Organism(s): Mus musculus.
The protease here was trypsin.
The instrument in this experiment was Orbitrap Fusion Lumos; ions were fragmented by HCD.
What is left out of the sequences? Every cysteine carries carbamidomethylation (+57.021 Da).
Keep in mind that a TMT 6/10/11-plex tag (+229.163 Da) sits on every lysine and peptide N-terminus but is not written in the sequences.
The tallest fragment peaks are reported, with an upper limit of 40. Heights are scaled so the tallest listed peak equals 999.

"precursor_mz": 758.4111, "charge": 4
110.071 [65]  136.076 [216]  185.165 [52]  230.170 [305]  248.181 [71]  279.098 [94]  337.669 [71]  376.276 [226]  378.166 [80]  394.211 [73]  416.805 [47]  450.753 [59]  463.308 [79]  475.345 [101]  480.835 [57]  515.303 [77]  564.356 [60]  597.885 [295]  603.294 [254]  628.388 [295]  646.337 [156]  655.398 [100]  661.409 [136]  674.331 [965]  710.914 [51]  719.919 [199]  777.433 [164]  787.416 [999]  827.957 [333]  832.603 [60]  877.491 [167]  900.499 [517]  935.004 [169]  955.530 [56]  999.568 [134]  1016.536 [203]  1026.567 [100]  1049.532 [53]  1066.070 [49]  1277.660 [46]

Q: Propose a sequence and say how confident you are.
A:
* DSNGAILVYDVTDEDSFQKVK	0.99

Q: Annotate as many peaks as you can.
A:
787.42	b6+
674.33	b5+
900.50	b7+
827.96	y10++
230.17	whole tag
597.89	y6++
603.29	b4+
376.28	y1+
136.08	immonium Y
1016.54	y13++
719.92	y8++
935.00	y12++
877.49	y11++
777.43	y9++
646.34	a5+
999.57	b8+
475.35	y2+
655.40	y7++
279.10	internal YD
378.17	internal VYD
832.60	y3+
480.84	y4++
710.91	y8-H2O++
1066.07	y14++
416.81	y3++
1277.66	b10+